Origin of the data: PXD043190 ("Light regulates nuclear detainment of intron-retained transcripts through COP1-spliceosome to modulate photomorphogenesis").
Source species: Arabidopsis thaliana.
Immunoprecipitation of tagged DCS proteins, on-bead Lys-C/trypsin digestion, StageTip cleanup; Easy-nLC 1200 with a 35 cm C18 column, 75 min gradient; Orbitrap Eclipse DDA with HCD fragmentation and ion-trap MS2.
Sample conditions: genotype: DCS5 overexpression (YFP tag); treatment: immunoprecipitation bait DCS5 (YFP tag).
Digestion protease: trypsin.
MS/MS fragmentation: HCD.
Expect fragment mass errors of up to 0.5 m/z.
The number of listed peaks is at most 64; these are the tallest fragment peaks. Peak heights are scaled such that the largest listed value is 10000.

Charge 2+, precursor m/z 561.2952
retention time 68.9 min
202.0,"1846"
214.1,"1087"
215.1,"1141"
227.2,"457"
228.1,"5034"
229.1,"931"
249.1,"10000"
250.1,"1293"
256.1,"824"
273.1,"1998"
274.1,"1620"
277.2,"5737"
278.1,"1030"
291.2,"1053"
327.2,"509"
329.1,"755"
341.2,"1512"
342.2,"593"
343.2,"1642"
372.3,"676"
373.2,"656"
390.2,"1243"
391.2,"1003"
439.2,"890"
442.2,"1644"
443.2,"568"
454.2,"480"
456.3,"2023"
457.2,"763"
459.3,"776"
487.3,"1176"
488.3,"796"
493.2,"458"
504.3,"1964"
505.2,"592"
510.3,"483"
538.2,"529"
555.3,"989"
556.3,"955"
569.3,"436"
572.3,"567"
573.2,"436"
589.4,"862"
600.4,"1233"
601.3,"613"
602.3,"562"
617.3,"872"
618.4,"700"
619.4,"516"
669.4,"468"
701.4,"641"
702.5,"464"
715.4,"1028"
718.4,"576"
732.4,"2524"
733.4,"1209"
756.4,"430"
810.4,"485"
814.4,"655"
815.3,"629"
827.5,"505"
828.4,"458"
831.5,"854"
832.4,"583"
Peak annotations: y3 at 291.2 | b2 at 277.2 | b4 at 504.3 | b5 at 617.3 | b7 at 831.5 | y3-18 at 273.1 | y8-18 at 827.5 | b4-17 at 487.3 | b7-17 at 814.4 | a2 at 249.1 | a5 at 589.4 | y4 or b3 at 390.2 | b5-17 or y6-18 at 600.4 | b6-17 or y7-17 at 715.4 | y7 or b6 at 732.4 | b7 M+1 at 832.4
Proposed peptides:
1) YLLNLDVNSA (confidence 99%)
Chemical formula: C50H80N12O17
Precursor mass error: -0.5 ppm
Backbone bonds with an ion: 4 of 9
Neutral mass: 1120.576 Da